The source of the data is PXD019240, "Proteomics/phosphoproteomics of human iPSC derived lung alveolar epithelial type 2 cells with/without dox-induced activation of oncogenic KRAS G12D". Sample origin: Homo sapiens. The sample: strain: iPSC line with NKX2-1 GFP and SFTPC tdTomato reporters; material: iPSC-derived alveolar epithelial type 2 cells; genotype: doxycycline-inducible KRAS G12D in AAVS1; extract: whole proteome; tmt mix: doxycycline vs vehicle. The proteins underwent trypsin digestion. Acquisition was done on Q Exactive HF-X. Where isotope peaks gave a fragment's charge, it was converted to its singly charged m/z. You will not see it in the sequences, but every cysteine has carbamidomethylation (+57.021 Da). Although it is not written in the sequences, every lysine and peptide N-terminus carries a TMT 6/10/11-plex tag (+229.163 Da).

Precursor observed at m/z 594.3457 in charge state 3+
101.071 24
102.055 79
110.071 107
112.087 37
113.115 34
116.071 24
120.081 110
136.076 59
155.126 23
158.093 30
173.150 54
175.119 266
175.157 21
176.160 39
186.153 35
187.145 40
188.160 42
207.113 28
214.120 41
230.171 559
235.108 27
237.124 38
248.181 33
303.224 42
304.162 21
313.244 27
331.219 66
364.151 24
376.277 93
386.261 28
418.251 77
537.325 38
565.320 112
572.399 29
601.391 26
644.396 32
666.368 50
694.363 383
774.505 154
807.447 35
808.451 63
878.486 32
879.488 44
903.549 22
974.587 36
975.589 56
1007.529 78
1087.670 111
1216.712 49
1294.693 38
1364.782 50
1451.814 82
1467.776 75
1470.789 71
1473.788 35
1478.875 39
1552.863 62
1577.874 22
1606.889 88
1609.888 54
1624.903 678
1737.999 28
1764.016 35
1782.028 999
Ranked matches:
1. TSFEIAELKER, confident
PTMs: only the fixed ones; Formula: C74[13C]8H135N17[15N]2O24; Theoretical neutral mass: 1780.0136 Da; Precursor mass error: +0.9 ppm; Intensity explained: 42%; Bonds covered: 9 of 10; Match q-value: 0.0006; Precursor neutral mass: 1780.015 Da; Order taken from the database: L8-K9
Assigned peaks: y1 175.119, y2 304.162, y4 774.505, y5 903.549, y6 974.587, y7 1087.670, y8 1216.712, b1 331.219, b2 418.251, b3 565.320, b4 694.363, b5 807.447, b6 878.486, b7 1007.529, y1-NH3 158.093, y3-NH3 644.396, a1 303.224, a3 537.325, a4 666.368, internal-SFE 364.151, immonium E 102.055, immonium R-NH3 112.087, immonium F 120.081, intact tag 230.171